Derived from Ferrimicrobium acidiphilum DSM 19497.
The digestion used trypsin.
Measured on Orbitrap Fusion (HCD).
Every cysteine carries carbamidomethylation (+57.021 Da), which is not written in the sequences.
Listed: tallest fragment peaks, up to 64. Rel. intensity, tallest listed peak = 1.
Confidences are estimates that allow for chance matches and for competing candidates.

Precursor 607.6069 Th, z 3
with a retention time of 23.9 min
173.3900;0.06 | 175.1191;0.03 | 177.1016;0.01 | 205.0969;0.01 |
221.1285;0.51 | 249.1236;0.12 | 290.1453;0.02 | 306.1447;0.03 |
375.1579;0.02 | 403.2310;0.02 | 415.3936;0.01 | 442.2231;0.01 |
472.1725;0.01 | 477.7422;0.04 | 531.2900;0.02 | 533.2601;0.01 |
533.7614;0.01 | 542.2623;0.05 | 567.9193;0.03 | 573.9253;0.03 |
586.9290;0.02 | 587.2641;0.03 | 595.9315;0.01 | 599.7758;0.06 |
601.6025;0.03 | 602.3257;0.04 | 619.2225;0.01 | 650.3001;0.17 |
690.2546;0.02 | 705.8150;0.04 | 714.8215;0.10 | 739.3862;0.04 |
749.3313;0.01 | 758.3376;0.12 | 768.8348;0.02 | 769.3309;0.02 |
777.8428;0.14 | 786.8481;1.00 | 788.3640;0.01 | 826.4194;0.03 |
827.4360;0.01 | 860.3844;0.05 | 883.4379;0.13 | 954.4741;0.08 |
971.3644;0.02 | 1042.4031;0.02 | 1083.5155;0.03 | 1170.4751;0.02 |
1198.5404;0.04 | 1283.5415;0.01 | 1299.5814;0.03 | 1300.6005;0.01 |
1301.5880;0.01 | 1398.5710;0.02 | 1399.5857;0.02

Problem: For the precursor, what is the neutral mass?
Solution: The expression (m/z − 1.00728) × 3 evaluates to 1819.799 Da.

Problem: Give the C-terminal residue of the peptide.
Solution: Arginine, R.

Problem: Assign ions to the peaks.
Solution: y1 at 175.12, y2 at 290.15, y3 at 403.23, y4 at 531.29, y5 at 602.33, y6 at 739.39, y7 at 826.42, y8 at 883.44, y8^2 at 442.22, y9 at 954.47, y9^2 at 477.74, y10 at 1083.52, y10^2 at 542.26, y11 at 1198.54, y11^2 at 599.78, y12 at 1299.58, y12^2 at 650.30, y13^2 at 714.82, y14^2 at 758.34, y15^2 at 786.85, y16^2 at 860.38, y16^3 at 573.93, b2 at 249.12, b3 at 306.14, y10-H2O^2 at 533.26, y13-H2O^2 at 705.82, y14-H2O^2 at 749.33, y15-H2O^2 at 777.84, a2 at 221.13, p-H2O^3 at 601.60, int. FG-CO at 177.10, int. FG at 205.10, y10-H2O^2+i at 533.76

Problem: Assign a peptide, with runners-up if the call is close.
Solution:
  TFGSETDEAGSHAQLDR	99%